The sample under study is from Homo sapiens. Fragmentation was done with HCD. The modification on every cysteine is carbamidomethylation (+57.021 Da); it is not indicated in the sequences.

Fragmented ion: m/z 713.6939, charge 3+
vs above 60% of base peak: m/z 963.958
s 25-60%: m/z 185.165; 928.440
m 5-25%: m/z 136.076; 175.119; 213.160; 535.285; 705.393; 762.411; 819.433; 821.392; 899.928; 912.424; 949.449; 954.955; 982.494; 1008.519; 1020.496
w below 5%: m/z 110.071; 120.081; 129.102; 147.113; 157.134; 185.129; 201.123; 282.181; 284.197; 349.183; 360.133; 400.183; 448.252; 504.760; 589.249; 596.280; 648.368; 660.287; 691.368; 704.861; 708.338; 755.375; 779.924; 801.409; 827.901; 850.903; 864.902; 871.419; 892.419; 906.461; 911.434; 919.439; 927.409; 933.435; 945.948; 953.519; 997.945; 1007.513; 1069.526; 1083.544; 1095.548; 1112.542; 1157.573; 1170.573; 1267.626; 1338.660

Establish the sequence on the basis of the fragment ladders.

Charge 3+ and m/z 713.6939 put the neutral mass of the precursor at 2138.060 Da.

Beginning at water plus a proton (19.018), read the y ions from the C-terminus:
y1 175.119: +156.101 = R
y3 349.183: +174.064 = maybe S + S
y4 448.252: +99.069 = V
y5 535.285: +87.033 = S
y6 648.368: +113.083 = L/I
y7 705.393: +57.025 = G
y8 762.411: +57.018 = G
y9 819.433: +57.022 = G
y10 982.494: +163.061 = Y
y11 1083.544: +101.050 = T
y12 1170.573: +87.029 = S
y13 1267.626: +97.053 = P
y14 1338.660: +71.034 = A
Step from the last y ion to MH+: 800.41 = a gap that this step does not resolve

b series (read from the N-terminus; start 1.007, a proton):
b2 213.160: +212.153 = a gap consistent with L/I + V
b3 284.197: +71.037 = A
b? 801.409: +517.212 = a gap that this step does not resolve
b? 1157.573: +356.164 = a gap that this step does not resolve

That gives [212.153 Da]A[517.212 Da]APSTYGGGLSV[174.064 Da]R; these steps do not settle the rest. Any L could be I.

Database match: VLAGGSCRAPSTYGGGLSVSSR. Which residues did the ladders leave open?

212.153 Da is VL, whose residues add up to 212.152.
517.212 Da is GGSC[+57.0215]R, whose residues add up to 517.207.
174.064 Da is SS, whose residues add up to 174.064.
Total: 2138.054 Da calculated, 2138.060 Da from the precursor.

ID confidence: confident
What each peak is: y20++ = 963.96; y19++ = 928.44; a2 = 185.17; y9 = 819.43; b2 = 213.16; y21++ = 1020.50; y8 = 762.41; y5 = 535.29; Imm-Y = 136.08; y18++ = 899.93; y10 = 982.49; y1 = 175.12; y20-H2O++ = 954.96; y7 = 705.39; int. LA = 185.13; y17++ = 871.42; y3 = 349.18; y13 = 1267.63; y16++ = 827.90; b12 = 1157.57; y19-H2O++ = 919.44; y4 = 448.25; y12 = 1170.57; b3 = 284.20; b8 = 801.41; int. LS = 201.12; y6 = 648.37; y11 = 1083.54; y14 = 1338.66; int. LA-CO = 157.13